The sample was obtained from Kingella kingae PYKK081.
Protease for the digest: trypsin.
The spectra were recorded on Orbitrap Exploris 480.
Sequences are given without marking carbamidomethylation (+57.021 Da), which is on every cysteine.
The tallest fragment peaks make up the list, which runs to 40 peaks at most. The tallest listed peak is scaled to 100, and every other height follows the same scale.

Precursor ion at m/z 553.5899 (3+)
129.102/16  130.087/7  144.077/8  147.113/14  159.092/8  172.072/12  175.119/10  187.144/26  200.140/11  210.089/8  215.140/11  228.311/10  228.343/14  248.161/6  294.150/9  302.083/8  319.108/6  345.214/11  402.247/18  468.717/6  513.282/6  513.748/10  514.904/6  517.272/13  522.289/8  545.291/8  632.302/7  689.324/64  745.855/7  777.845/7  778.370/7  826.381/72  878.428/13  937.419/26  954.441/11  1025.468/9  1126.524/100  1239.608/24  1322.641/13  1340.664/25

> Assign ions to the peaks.
y1: 175.119
y3: 402.247
y4: 517.272
y5: 632.302
y6: 689.324
y7: 826.381
y8: 954.441
y9: 1025.468
y10: 1126.524
y11: 1239.608
y12: 1340.664
b2: 172.072
b3: 319.108
y8-NH3: 937.419
y8-H2O++: 468.717
y12-H2O: 1322.641
b3-NH3: 302.083
a2: 144.077
TI-CO internal: 187.144
TI internal: 215.140

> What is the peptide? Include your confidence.
NGM(ox)TITAQHGDDQVR
Match confidence: confident, 99%

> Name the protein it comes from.
Membrane-bound lysozyme-inhibitor of c-type lysozyme (NCTC10529_00457, A0AAX2J3X1), residues 59 to 73.

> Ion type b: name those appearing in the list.
b2 and b3.